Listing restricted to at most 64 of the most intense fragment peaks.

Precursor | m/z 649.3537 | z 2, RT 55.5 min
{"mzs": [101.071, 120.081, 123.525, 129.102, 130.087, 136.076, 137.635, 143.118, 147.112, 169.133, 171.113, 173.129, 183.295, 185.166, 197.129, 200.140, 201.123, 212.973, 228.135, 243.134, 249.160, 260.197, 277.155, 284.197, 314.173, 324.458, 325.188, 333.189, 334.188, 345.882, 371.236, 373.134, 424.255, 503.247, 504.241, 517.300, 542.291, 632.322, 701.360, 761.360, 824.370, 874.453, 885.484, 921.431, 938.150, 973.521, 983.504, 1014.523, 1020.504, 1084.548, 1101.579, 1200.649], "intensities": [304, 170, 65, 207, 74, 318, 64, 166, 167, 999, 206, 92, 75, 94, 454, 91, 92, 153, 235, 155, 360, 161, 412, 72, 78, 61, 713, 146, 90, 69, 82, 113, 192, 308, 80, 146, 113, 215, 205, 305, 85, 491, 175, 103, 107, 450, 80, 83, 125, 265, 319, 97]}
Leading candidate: PVQVLEDQELK
Certainty: 99%
Mods: none; Chemical formula: C57H96N14O20; Monoisotopic mass: 1296.6925 Da; Source protein: Methanethiol oxidase (SELENBP1, Q2KJ32); Position in protein: 360-370; Stretches of unproven order: L5-E6, Q8-E9
Peak annotations:
a2: 169.13
b3: 325.19
y7: 874.45
b2: 197.13
y8: 973.52
y9: 1101.58
immonium Q: 101.07
y9-NH3: 1084.55
int. VQ: 228.14
y5: 632.32
y1-H2O: 129.10
b4: 424.26
y1: 147.11
y2: 260.20
int. LE: 243.13
y4: 517.30
b9-H2O: 1020.50
y9-H2O++: 542.29
int. EDQ: 373.13
y10: 1200.65
int. VQ-CO: 200.14
y1-NH3: 130.09

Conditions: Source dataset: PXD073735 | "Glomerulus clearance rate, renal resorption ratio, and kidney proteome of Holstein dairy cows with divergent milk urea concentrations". This sample is of Bos taurus origin. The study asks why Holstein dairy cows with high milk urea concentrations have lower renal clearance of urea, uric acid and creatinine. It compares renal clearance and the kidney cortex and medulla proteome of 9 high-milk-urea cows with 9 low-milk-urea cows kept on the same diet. Protein digestion was performed with trypsin. The experiment used Q Exactive HF as its mass spectrometer.